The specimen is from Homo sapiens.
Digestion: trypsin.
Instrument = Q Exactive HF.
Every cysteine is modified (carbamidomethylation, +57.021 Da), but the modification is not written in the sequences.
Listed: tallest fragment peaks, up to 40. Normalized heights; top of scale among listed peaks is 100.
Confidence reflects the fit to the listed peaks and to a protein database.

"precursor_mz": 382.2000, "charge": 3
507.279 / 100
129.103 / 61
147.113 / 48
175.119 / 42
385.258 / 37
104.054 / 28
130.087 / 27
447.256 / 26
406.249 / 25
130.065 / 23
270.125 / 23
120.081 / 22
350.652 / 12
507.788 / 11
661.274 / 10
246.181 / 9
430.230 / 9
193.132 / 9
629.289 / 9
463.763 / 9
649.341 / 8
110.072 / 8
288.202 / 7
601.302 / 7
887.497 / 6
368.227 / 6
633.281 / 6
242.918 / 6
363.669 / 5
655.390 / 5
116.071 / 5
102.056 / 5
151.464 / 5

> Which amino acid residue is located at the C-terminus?
It is arginine (R).

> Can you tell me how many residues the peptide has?
Number of residues: 11.

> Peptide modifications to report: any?
The answer is no.

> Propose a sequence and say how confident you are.
MSDRGGGVPLR
Assignment confidence: very strong

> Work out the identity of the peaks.
175.12: y1
288.20: y2
385.26: y3
193.13: y3^2+
655.39: y7
406.25: y8^2+
463.76: y9^2+
507.28: y10^2+
661.27: b7
368.23: y3-NH3
633.28: a7
104.05: imm. M

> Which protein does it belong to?
[Pyruvate dehydrogenase (acetyl-transferring)] kinase isozyme 1, mitochondrial (PDK1, Q15118), residues 316 to 326 (not unique: other genes encoding it, 1).

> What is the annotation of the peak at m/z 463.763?
m/z 463.763, ion y9^2+, the last 9 residues (DRGGGVPLR), charge 2+.